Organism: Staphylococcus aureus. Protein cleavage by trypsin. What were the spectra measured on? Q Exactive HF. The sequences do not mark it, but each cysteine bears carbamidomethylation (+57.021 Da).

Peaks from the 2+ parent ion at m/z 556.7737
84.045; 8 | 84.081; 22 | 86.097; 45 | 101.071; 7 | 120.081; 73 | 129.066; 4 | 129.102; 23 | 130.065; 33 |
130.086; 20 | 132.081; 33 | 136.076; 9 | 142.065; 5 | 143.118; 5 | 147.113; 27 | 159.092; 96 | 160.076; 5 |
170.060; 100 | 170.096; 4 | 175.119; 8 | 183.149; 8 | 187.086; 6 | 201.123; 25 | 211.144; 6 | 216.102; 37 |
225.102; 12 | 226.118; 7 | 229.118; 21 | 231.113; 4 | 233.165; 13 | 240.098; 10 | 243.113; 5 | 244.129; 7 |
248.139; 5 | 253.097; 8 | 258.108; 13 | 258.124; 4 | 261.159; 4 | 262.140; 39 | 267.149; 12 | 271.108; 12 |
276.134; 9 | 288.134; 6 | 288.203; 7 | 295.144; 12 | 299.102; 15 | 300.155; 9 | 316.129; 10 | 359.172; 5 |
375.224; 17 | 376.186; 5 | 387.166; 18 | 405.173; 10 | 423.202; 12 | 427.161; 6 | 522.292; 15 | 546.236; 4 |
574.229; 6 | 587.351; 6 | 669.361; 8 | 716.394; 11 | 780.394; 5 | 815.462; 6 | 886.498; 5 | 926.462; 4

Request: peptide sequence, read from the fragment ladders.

At charge 2+, a precursor m/z of 556.7737 gives a neutral mass of 1111.533 Da.

Series: y; read from: C-terminus; start: water plus a proton (19.018):
y1 147.113: +128.095 = K
y2 262.140: +115.027 = D
y3 375.224: +113.084 = L/I
y4 522.292: +147.068 = F
y5 669.361: +147.069 = F
y7 926.462: +257.101 = tentatively A + W, or C(+57.02) + P, or E + Q, order unknown
Taking the last y ion from MH+ leaves 186.08 = W

So far the sequence reads W[257.101]FFLDK, with masses in place of the unread parts. Leu and Ile weigh the same, so both are written L.

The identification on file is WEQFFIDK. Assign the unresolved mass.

257.101 Da is EQ, whose residues add up to 257.101.
Whole peptide: calculated 1111.534 Da, measured 1111.533.

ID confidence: very strong, 99%
Annotated peaks:
immonium E-H2O: 84.045
immonium K-NH3: 84.081
immonium L/I: 86.097
immonium Q: 101.071
immonium F: 120.081
y1-H2O: 129.102
y1-NH3: 130.086
y1: 147.113
immonium W: 159.092
y2-H2O: 244.129
y2: 262.140
a2: 288.134
b2: 316.129
y3: 375.224
int FID: 376.186
int QFF: 423.202
b3-NH3: 427.161
y4: 522.292
b4-NH3: 574.229
y5: 669.361
y6-NH3: 780.394
y7: 926.462